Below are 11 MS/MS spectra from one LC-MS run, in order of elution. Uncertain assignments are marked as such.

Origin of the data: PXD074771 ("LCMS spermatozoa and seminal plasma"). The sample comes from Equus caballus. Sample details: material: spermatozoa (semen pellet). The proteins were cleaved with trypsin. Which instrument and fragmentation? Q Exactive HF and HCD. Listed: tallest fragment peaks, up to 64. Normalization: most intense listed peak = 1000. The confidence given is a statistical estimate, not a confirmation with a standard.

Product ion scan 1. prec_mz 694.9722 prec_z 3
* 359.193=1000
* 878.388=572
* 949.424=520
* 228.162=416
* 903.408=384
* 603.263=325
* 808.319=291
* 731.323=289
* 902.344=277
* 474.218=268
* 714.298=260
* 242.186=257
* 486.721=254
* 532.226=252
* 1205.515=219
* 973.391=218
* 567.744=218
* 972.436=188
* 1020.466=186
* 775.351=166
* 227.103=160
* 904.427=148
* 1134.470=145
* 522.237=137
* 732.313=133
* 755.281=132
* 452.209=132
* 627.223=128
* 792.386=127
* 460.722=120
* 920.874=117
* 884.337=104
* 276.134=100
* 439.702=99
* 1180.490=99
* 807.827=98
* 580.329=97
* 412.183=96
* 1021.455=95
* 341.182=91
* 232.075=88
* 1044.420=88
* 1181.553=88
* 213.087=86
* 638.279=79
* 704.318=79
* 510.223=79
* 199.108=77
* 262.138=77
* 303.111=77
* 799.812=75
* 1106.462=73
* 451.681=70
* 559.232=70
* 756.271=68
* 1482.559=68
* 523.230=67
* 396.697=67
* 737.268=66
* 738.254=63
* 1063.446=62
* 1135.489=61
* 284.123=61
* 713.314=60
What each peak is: {"y2 +DK": 262.138, "y3 +P": 359.193, "y4 +D": 474.218, "y5 +E": 603.263, "y6 +Q": 731.323, "y7 +F": 878.388, "y7 2+": 439.702, "y8 +A": 949.424, "y9 +A": 1020.466, "y10 +C[Carbamidomethyl]": 1180.490, "y14 2+": 808.319, "b2 +LK": 242.186, "b6": 704.318, "b7 +A": 775.351, "b8 +Q": 903.408, "b8 2+": 452.209, "b9 +C[Carbamidomethyl]": 1063.446, "b9 2+": 532.226, "b10 +A": 1134.470, "b10 2+": 567.744, "b11 +A": 1205.515, "y3-H2O": 341.182, "y6-H2O": 713.314, "y6-NH3": 714.298, "y14-NH3 2+": 799.812, "b10-NH3 2+": 559.232, "b13-NH3 2+": 732.313, "internal PE-CO": 199.108, "internal DP": 213.087, "internal PE": 227.103, "internal C[Carbamidomethyl]A": 232.075, "internal FQ": 276.134, "internal C[Carbamidomethyl]AA": 303.111}
Leading candidate: LKPEPDAQC[Carbamidomethyl]AAFQEDPDK + an aluminium ion in place of three protons (+23.958 Da) (site open) (prob. 90%)

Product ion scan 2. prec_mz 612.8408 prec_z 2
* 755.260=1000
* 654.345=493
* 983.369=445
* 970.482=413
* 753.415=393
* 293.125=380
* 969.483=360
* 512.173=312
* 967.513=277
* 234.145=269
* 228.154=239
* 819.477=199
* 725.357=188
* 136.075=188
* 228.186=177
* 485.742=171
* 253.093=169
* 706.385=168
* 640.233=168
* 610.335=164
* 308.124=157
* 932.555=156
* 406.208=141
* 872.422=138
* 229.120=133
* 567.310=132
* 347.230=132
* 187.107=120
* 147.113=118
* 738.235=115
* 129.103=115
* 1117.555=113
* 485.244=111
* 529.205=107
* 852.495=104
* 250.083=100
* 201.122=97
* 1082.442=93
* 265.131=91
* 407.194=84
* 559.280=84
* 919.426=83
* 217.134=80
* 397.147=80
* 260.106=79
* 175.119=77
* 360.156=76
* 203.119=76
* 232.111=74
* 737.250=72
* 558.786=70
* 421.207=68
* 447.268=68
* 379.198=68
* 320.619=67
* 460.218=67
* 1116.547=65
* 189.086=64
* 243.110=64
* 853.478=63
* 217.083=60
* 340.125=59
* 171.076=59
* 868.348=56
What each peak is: -
Leading candidate: no confident match

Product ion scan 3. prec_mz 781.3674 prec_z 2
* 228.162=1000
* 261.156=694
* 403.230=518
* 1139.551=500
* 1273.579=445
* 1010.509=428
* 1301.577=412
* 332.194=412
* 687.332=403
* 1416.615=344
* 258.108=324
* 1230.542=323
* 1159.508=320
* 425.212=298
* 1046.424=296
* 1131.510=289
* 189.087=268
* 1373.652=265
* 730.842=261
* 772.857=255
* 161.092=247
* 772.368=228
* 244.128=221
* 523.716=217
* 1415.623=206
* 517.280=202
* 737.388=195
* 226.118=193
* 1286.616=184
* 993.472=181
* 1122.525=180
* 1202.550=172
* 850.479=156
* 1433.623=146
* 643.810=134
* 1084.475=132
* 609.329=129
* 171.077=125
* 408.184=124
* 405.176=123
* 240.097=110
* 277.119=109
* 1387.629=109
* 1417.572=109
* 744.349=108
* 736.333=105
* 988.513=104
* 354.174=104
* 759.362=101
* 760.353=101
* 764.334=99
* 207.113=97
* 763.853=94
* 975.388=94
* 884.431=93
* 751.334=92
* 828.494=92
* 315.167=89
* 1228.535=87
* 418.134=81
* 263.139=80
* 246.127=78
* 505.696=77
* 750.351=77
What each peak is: -
Leading candidate: no reliable match

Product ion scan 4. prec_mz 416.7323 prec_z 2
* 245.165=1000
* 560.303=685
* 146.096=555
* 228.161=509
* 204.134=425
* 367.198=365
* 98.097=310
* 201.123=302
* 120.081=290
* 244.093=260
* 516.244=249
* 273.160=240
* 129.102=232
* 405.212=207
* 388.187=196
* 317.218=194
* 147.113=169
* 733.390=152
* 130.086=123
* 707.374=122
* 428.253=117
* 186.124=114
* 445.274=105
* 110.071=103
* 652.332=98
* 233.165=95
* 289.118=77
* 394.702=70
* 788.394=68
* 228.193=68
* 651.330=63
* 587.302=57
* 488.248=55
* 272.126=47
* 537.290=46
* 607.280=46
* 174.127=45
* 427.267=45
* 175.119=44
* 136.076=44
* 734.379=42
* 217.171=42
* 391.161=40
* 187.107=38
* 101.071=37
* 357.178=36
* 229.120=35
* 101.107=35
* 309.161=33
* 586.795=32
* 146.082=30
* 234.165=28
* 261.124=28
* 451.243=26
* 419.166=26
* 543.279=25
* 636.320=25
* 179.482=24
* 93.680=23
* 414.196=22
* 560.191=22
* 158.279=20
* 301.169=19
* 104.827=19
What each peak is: {"y1 +K": 147.113, "y2 +G": 204.134, "y3 +I": 317.218, "y4 +Q": 445.274, "y5 +D": 560.303, "y6 +F": 707.374, "b2 +[Delta:H(2)C(2)]-VF": 273.160, "b3 +D": 388.187, "b4 +Q": 516.244, "y1-H2O": 129.102, "y1-NH3": 130.086, "y2-H2O": 186.124, "y2-NH3": 187.107, "y4-H2O": 427.267, "y4-NH3": 428.253, "y5-NH3": 543.279, "a1": 98.097, "a2": 245.165, "a4": 488.248, "internal DQ": 244.093, "internal DQI": 357.178, "internal FDQ": 391.161, "internal DQIG": 414.196, "imm Q": 101.071, "imm K": 101.107, "imm F": 120.081}
Leading candidate: [Delta:H(2)C(2)]-VFDQIGK (prob. 85%)

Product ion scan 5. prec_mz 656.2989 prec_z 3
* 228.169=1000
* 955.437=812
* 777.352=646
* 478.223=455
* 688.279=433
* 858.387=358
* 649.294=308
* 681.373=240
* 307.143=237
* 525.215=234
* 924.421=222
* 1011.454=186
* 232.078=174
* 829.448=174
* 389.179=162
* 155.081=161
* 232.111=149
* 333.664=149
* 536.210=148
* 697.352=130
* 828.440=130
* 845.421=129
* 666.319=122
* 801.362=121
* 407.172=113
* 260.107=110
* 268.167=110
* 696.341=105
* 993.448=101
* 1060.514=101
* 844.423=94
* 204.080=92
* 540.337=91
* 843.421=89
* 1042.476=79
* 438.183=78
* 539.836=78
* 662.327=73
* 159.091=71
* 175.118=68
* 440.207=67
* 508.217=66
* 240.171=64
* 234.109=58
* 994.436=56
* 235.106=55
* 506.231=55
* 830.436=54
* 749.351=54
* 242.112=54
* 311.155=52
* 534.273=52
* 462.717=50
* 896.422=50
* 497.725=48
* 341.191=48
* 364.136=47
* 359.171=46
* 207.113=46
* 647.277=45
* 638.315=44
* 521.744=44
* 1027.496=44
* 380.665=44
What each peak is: {"y2 +C[Carbamidomethyl]K": 307.143, "y3 +M": 438.183, "y4 +S": 525.215, "y5 +Y": 688.279, "y6 +I": 801.362, "y7 +G": 858.387, "y8 +P": 955.437, "y8 2+": 478.223, "y9 +S": 1042.476, "y9 2+": 521.744, "b5": 536.210, "b6 +L": 649.294, "b7 +Q": 777.352, "b7 2+": 389.179, "b8 +F": 924.421, "b8 2+": 462.717, "b9 +S": 1011.454, "b9 2+": 506.231, "b7-NH3 2+": 380.665, "b9-H2O": 993.448, "a3": 242.112, "a5": 508.217, "a8": 896.422, "internal GP": 155.081, "internal FS-CO": 207.113, "internal FS": 235.106, "internal PGI": 268.167}
Leading candidate: DGPHELQFSPGIYSMC[Carbamidomethyl]K with an M+1 precursor (prob. 99%)

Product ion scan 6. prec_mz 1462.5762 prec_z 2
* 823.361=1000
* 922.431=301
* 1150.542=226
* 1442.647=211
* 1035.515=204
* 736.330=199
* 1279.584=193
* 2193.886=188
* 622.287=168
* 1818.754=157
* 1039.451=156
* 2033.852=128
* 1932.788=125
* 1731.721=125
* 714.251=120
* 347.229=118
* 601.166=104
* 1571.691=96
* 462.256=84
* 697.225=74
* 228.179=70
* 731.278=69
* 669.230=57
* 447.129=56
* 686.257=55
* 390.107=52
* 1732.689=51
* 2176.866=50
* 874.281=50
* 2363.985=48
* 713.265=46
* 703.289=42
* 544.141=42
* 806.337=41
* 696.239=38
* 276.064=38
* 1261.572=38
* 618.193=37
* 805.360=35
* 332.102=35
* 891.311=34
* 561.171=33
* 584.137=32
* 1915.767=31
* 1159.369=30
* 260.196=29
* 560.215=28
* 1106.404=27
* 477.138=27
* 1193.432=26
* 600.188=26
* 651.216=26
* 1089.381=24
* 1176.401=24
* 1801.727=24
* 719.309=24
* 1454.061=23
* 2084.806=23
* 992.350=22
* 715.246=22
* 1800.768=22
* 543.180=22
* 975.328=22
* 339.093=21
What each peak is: {"y2 +LK": 260.196, "y3 +S": 347.229, "y4 +D": 462.256, "y5 +C[Carbamidomethyl]": 622.287, "y6 +N": 736.330, "y7 +S": 823.361, "y8 +V": 922.431, "y9 +L": 1035.515, "y10 +D": 1150.542, "y11 +E": 1279.584, "y12 +Y": 1442.647, "y13 +E": 1571.691, "y14 +C[Carbamidomethyl]": 1731.721, "y15 +S": 1818.754, "y16 +N": 1932.788, "y17 +T": 2033.852, "y18 +C[Carbamidomethyl]": 2193.886, "y20 +GL": 2363.985, "b3 +GNC[Carbamidomethyl]": 332.102, "b4 +D": 447.129, "b5 +N": 561.171, "b6 +G": 618.193, "b7 +L": 731.278, "b8 +C[Carbamidomethyl]": 891.311, "b9 +T": 992.350, "b10 +N": 1106.404, "b11 +S": 1193.432, "y6-NH3": 719.309, "y7-NH3": 806.337, "y11-H2O": 1261.572, "y15-NH3": 1801.727, "y16-NH3": 1915.767, "y18-NH3": 2176.866, "b5-NH3": 544.141, "b6-H2O": 600.188, "b6-NH3": 601.166, "b7-H2O": 713.265, "b7-NH3": 714.251, "b8-NH3": 874.281, "b9-NH3": 975.328, "b10-NH3": 1089.381, "b11-NH3": 1176.401, "precursor-NH3 2+": 1454.061, "internal C[Carbamidomethyl]D": 276.064, "internal NC[Carbamidomethyl]D": 390.107, "internal SNC[Carbamidomethyl]D": 477.138}
Leading candidate: GNC[Carbamidomethyl]DNGLC[Carbamidomethyl]TNSC[Carbamidomethyl]EYEDLVSNC[Carbamidomethyl]DSLK (prob. 99%)

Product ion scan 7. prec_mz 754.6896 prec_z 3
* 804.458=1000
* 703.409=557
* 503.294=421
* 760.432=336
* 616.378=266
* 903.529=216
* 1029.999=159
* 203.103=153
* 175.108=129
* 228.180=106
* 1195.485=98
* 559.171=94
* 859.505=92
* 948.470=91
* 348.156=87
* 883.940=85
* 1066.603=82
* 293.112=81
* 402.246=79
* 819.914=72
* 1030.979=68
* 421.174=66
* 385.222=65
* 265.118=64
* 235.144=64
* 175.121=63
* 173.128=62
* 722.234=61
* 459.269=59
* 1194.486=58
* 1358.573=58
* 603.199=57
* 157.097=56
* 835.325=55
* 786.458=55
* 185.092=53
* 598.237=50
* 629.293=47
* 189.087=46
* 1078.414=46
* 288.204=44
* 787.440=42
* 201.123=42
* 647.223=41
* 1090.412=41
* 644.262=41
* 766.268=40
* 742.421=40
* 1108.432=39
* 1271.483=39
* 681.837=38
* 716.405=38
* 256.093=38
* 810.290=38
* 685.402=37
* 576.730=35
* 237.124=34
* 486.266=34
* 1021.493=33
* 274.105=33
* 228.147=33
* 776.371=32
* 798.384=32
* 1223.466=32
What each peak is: {"y1 +R": 175.121, "y2 +L": 288.204, "y3 +N": 402.246, "y4 +T": 503.294, "y5 +I": 616.378, "y6 +S": 703.409, "y7 +T": 804.458, "y8 +V": 903.529, "b2 +TT": 203.103, "b5 +YE[Cation:Al]Q": 647.223, "b6 +Y": 810.290, "y3-NH3": 385.222, "y4-NH3": 486.266, "y6-H2O": 685.402, "b2-H2O": 185.092, "b3-H2O": 348.156, "a2": 175.108, "internal VT-CO": 173.128, "internal TS": 189.087, "internal VT": 201.123, "internal TY-CO": 237.124, "internal GSE-H2O": 256.093, "internal TY": 265.118, "internal GSE": 274.105, "internal EY": 293.112}
Leading candidate: TTYEQYLGSEYVTSITNLR with an aluminium ion in place of three protons (+23.958 Da) (unlocalised) (prob. 90%)

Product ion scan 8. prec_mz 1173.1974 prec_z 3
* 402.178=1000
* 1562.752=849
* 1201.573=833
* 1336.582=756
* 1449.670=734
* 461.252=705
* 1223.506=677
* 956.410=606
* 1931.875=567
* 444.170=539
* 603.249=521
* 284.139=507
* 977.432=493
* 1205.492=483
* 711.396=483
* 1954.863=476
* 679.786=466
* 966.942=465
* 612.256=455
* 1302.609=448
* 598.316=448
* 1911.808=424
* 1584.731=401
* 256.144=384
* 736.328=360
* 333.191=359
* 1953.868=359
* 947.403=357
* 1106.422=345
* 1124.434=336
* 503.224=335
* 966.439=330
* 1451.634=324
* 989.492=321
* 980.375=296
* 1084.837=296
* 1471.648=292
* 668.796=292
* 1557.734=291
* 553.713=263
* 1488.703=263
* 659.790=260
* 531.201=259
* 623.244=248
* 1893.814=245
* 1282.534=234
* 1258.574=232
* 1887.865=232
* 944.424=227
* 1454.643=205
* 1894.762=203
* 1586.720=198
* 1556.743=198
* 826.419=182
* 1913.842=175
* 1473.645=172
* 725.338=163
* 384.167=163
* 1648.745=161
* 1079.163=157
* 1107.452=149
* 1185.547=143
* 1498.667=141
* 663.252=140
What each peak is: -
Leading candidate: no peptide assigned

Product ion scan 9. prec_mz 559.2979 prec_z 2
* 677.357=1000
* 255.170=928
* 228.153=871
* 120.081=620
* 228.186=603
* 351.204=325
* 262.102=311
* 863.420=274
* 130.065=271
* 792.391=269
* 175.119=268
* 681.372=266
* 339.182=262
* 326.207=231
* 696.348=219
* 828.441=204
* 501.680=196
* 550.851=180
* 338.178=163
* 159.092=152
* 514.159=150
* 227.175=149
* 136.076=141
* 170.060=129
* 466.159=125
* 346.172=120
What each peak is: {"y3 +FGK": 351.204, "y7": 677.357, "y7 2+": 339.182, "y8 +D": 792.391, "y9 +A": 863.420, "b2 +[Formyl]-LL": 255.170, "b3 +A": 326.207, "b7": 696.348, "a2": 227.175, "imm F": 120.081}
Leading candidate: [Formyl]-LLADPTGAFGK (prob. 85%)

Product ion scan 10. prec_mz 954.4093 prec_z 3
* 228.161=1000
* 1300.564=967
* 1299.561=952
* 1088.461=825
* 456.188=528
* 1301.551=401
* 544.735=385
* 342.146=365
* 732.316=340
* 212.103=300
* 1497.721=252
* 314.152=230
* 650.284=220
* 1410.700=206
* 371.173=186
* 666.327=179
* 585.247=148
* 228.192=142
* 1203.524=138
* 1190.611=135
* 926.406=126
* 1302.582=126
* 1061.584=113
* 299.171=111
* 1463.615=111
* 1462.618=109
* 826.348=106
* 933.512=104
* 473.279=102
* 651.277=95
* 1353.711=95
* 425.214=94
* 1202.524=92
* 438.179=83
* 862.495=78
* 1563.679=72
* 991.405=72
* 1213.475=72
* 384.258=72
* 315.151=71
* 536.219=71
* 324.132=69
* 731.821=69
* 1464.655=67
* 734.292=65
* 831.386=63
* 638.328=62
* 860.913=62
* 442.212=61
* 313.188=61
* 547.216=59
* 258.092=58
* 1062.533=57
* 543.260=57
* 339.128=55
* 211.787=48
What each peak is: {"y3 +SYR": 425.214, "y4 +C[Carbamidomethyl]": 585.247, "y5 +F": 732.316, "y6 +V": 831.386, "y7 +C[Carbamidomethyl]": 991.405, "y8 +P": 1088.461, "y8 2+": 544.735, "y9 +N": 1202.524, "y10 +P": 1299.561, "y10 2+": 650.284, "y11 +Y": 1462.618, "y11 2+": 731.821, "y12 +T": 1563.679, "y20 2+": 1203.524, "b2 +[Delta:H(2)C(2)]-EW": 342.146, "b3 +N": 456.188, "b5 +PI": 666.327, "b6 +C[Carbamidomethyl]": 826.348, "b2-H2O": 324.132, "b3-H2O": 438.179, "b4-NH3": 536.219, "a2": 314.152, "a5": 638.328, "internal NP": 212.103, "internal PC[Carbamidomethyl]": 258.092, "internal PIC[Carbamidomethyl]": 371.173, "internal PIC[Carbamidomethyl]A": 442.212, "internal PIC[Carbamidomethyl]AT": 543.260, "y10 isotope": 1300.564, "y11 isotope": 1463.615}
Leading candidate: [Delta:H(2)C(2)]-EWNPIC[Carbamidomethyl]ATNGETYPNPC[Carbamidomethyl]VFC[Carbamidomethyl]SYR (prob. 90%)

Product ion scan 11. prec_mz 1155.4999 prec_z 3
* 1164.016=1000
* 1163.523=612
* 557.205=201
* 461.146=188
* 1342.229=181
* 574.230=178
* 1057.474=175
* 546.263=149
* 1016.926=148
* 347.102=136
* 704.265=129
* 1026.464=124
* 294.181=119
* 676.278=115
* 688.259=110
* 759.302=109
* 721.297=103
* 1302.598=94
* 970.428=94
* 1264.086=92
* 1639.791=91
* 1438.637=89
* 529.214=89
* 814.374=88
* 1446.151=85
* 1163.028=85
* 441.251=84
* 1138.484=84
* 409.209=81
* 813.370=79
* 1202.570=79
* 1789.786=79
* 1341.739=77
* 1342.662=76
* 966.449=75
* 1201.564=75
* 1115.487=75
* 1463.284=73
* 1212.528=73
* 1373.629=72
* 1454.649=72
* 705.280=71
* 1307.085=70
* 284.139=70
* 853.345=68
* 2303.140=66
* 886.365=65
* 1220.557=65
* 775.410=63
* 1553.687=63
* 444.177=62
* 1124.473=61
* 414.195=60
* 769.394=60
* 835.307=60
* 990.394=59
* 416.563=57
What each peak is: {"y2 +FK": 294.181, "y3 +D": 409.209, "y4 +H": 546.263, "y8": 1026.464, "y11 +QNW": 1454.649, "y17 2+": 1057.474, "y19 2+ +PN[Deamidated]": 1163.523, "y22 2+ +SSI": 1307.085, "y24 2+ +FM": 1446.151, "b3 +C[Carbamidomethyl]GE": 347.102, "b4 +N": 461.146, "b5 +L": 574.230, "b6 +F": 721.297, "b5-NH3": 557.205, "b6-NH3": 704.265, "b7-NH3": 835.307, "internal PN[Deamidated]SWSD": 688.259, "y19 2+ isotope": 1164.016}
Leading candidate: C[Carbamidomethyl]GENLFMSSIPN[Deamidated]SWSDAIQNWHDEVHDFK (prob. 85%)